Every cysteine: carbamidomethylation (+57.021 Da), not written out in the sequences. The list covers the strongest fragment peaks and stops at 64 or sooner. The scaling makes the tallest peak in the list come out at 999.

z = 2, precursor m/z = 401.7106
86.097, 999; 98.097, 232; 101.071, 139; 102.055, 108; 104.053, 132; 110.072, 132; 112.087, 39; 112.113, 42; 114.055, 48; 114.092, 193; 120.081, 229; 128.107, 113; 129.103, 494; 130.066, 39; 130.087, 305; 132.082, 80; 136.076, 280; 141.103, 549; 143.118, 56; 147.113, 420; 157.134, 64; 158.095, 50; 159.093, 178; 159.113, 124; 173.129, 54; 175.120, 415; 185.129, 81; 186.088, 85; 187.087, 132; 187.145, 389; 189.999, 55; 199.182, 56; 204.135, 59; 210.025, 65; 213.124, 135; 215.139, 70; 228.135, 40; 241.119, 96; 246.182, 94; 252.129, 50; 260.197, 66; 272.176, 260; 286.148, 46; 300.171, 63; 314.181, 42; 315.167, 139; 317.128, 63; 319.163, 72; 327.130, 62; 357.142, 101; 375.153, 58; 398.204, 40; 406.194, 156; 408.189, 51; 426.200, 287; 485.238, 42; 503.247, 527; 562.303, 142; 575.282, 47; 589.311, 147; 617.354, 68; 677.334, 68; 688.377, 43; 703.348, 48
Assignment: LWPSGDK, strong, 95%
Modified residues: none
Precursor error: +5.7 ppm
Matched intensity: 38%
Order taken from the database: L1-W2, G5-D6
Fragment ions: imm(L/I) (86.097), y1-H2O (129.103), y1-NH3 (130.087), y1 (147.113), imm(W) (159.093), y5++ (252.129), a2 (272.176), b2 (300.171), y3 (319.163), internal PSGD (357.142), y4 (406.194), y5-H2O (485.238), y5 (503.247)

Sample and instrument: Species of origin: Bombyx mori. Digested with trypsin. Setup: Orbitrap Exploris 480, HCD.